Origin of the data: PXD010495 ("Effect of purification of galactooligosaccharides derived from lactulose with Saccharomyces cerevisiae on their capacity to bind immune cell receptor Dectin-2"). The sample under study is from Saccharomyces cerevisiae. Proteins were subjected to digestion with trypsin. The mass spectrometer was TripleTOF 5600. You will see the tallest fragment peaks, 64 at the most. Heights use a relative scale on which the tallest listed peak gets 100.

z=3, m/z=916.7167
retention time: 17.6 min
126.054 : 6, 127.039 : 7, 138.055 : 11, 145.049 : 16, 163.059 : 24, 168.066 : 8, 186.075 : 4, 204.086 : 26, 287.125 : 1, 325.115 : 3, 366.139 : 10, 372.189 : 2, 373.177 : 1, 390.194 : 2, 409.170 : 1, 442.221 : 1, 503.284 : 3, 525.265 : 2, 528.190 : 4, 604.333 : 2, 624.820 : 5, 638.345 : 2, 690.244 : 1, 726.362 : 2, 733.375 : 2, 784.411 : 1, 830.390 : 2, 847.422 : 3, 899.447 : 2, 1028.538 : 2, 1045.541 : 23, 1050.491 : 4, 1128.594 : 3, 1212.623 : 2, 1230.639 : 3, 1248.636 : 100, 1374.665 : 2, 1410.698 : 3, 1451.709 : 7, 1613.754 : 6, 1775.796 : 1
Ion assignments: 138.055 (HexNAc fragment oxonium) | 168.066 (HexNAc-2H2O oxonium) | 186.075 (HexNAc-H2O oxonium) | 204.086 (HexNAc oxonium) | 366.139 (HexHexNAc oxonium) | 372.189 (y3-H2O) | 373.177 (y3-NH3) | 390.194 (y3) | 442.221 (b4) | 503.284 (y4) | 525.265 (b5-H2O) | 528.190 (Hex2HexNAc oxonium) | 604.333 (y5) | 624.820 (Y1^2) | 638.345 (b6-H2O) | 726.362 (Y2^2) | 733.375 (y6) | 784.411 (b7) | 830.390 (y7-NH3) | 847.422 (y7) | 899.447 (b8) | 1045.541 (Y0) | 1248.636 (Y1) | 1451.709 (Y2) | 1613.754 (Y3) | 1775.796 (Y4)
Hits:
- VVN(+1702.58)ETIQDK: probable
Chemical formula: C108H182N14O67 | Precursor error: +0.7 ppm | Explained intensity: 75% | Cleavages seen: 7 of 8 | Taxon: Saccharomyces cerevisiae | Order not shown by the fragments: none